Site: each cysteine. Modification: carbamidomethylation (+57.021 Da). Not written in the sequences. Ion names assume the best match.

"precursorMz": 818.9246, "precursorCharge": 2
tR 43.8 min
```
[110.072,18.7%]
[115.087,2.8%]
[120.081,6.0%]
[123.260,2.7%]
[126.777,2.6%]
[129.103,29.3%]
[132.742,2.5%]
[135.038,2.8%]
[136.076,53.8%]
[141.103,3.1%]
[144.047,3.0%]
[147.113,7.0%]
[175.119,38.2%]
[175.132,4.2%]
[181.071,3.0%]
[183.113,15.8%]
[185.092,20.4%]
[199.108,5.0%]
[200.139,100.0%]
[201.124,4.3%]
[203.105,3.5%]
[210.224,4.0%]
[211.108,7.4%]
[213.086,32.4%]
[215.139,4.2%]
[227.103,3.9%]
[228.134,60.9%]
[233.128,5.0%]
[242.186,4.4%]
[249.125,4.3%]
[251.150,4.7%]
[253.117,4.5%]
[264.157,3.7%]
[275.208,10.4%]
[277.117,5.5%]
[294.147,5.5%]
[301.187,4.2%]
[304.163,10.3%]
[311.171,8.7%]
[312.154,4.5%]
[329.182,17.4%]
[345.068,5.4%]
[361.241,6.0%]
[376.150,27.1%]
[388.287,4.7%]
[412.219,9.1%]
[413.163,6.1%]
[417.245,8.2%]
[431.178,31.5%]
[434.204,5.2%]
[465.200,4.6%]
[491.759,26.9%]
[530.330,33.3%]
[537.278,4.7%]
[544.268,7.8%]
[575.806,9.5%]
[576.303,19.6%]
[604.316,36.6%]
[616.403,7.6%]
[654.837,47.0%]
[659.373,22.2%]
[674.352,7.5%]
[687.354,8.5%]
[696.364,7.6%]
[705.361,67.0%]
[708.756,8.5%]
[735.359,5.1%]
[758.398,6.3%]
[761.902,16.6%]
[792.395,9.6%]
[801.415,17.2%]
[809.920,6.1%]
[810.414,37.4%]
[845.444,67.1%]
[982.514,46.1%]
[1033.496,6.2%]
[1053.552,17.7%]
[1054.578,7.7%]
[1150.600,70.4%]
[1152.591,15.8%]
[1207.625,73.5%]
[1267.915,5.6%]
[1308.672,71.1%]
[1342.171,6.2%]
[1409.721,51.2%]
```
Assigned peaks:
175.119  y1 +R
304.163  y2 +Q[+0.9840]
417.245  y3 +L
530.330  y4 +L
659.373  y5 +E
845.444  y6 +W
982.514  y7 +H
491.759  y7++
1053.552  y8 +A
1150.600  y9 +P
575.806  y9++
1207.625  y10 +G
604.316  y10++
1308.672  y11 +T
654.837  y11++
1409.721  y12 +T
705.361  y12++
761.902  y13++ +L
228.134  b2 +NL
329.182  b3 +T
792.395  b8
696.364  y12-H2O++
211.108  b2-NH3
311.171  b3-H2O
312.154  b3-NH3
412.219  b4-H2O
200.139  a2
301.187  a3
809.920  parent-H2O++
810.414  parent-NH3++
185.092  TT-H2O internal
203.105  TT internal
215.139  LT internal
110.072  H immonium
Potential peptides:
1) NLTTGPAHWELLQ[+0.9840]R (0.99)
Monoisotopic mass: 1635.8369 Da | Share of listed intensity explained: 69% | Backbone bonds with an ion: 13 of 13 | Protein match: Omega-amidase NIT2 (NIT2, Q9NQR4) | Protein's organism: Homo sapiens | Residues whose order the peaks leave open: none

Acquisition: Organism: Homo sapiens. Fragmentation type: HCD.